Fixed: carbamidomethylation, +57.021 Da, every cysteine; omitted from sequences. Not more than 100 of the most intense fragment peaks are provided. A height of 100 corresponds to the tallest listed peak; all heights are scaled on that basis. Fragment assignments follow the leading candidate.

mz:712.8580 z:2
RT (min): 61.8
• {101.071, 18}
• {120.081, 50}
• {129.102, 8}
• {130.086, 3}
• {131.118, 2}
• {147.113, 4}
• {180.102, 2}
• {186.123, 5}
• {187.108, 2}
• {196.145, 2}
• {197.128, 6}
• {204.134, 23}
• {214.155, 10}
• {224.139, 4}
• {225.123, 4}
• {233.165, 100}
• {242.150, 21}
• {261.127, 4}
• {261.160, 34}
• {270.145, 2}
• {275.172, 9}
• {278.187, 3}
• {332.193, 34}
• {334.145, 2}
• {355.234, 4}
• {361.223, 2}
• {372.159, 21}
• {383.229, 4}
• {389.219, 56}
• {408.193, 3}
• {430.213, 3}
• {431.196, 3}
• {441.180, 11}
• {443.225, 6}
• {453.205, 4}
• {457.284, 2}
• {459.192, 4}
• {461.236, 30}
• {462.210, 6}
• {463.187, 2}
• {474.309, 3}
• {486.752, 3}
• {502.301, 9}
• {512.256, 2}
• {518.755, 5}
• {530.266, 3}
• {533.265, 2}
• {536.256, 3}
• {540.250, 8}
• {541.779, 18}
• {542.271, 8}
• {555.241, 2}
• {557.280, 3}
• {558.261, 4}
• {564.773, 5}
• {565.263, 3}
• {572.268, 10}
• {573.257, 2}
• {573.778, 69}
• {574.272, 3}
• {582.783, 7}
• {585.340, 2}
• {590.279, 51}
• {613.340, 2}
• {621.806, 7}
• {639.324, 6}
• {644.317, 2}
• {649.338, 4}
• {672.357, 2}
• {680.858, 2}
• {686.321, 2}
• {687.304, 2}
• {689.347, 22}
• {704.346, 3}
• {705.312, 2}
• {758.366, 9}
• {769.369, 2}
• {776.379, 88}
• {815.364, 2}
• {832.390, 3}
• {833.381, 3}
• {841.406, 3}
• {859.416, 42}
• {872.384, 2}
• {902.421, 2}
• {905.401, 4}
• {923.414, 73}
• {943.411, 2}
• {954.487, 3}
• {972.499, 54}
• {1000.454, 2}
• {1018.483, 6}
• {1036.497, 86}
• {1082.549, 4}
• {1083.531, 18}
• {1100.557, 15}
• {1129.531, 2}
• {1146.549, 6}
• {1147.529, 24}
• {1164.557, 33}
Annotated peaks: 147.113 y1, 204.134 y2, 275.172 y3, 332.193 y4, 461.236 y5, 590.279 y6, 689.347 y7, 776.379 y8, 923.414 y9, 462.210 y9(2+), 1036.497 y10, 518.755 y10(2+), 1164.557 y11, 582.783 y11(2+), 639.324 y12(2+), 261.160 b2, 389.219 b3, 502.301 b4, 649.338 b5, 129.102 y1-18, 130.086 y1-17, 186.123 y2-18, 187.108 y2-17, 443.225 y5-18, 572.268 y6-18, 573.257 y6-17, 758.366 y8-18, 859.416 y9-64, 905.401 y9-18, 430.213 y9-64(2+), 453.205 y9-18(2+), 972.499 y10-64, 1018.483 y10-18, 486.752 y10-64(2+), 1100.557 y11-64, 1146.549 y11-18, 1147.529 y11-17, 573.778 y11-18(2+), 574.272 y11-17(2+), 585.340 b5-64, 233.165 a2, 361.223 a3, 474.309 a4, 680.858 p-64(2+), 704.346 p-17(2+), 214.155 int(LQ-28), 242.150 int(LQ), 261.127 int(LM(+15.99)), 334.145 int(M(+15.99)SV), 355.234 int(LQL), 463.187 int(M(+15.99)SVE), 101.071 imm Q, 120.081 imm F
Rank 1: FLQLM(+15.99)SVEEGAGK (0.99)
PTMs: oxidation on M5; Chemical formula: C62H101N15O21S; Error: -0.2 ppm; Intensity explained: 84%; Backbone bonds with an ion: 12 of 12; Stretches of unproven order: none

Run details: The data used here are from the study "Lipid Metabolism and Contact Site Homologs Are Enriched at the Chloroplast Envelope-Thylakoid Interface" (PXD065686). The sample derives from Lathyrus oleraceus. Sample conditions: material: chloroplast membrane fraction; extract: sucrose gradient membrane fraction, in-gel tryptic digest. Digestion of the proteins employed trypsin. Source instrument: Orbitrap Eclipse.